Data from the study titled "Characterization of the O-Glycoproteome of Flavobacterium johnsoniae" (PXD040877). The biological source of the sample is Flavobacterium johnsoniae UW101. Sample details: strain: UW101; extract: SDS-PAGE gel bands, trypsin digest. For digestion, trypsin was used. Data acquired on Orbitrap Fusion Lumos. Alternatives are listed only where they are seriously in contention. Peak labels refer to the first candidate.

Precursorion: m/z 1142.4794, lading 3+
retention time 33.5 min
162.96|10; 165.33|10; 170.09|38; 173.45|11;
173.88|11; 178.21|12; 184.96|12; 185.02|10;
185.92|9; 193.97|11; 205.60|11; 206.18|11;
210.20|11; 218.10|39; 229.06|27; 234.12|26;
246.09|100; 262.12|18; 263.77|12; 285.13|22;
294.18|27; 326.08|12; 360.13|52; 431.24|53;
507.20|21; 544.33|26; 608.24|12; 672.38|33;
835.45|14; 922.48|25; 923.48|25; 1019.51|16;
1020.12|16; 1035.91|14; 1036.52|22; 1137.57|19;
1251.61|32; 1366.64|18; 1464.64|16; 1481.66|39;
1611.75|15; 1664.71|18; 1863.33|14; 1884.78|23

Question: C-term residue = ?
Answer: It is lysine (K).

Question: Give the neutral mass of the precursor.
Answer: 3424.416 Da, which is the difference m/z − 1.00728 multiplied by 3.

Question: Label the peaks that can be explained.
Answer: 246.09 is b2+; 431.24 is y3+; 360.13 is b3+; 218.10 is a2+; 1481.66 is y13+; 672.38 is y6+; 1251.61 is y11+; 294.18 is y2+; 229.06 is b2-NH3+; 544.33 is y4+; 234.12 is int NF-CO; 923.48 is y8+ M+1; 922.48 is y8+; 1036.52 is y9+; 285.13 is int HF; 507.20 is b4+; 1137.57 is y10+; 1366.64 is y12+; 262.12 is int NF; 1664.71 is y15-NH3+; 1464.64 is y13-NH3+; 835.45 is y7+; 608.24 is b5+

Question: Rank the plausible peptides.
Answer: NMNFTNANNSSTVM(ox)SDAEDDNTNSYGALHFK
Assignment confidence: 99%

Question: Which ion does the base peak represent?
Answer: The annotation at m/z 246.09 is b2+, which stands for the first 2 residues (NM), charge 1+.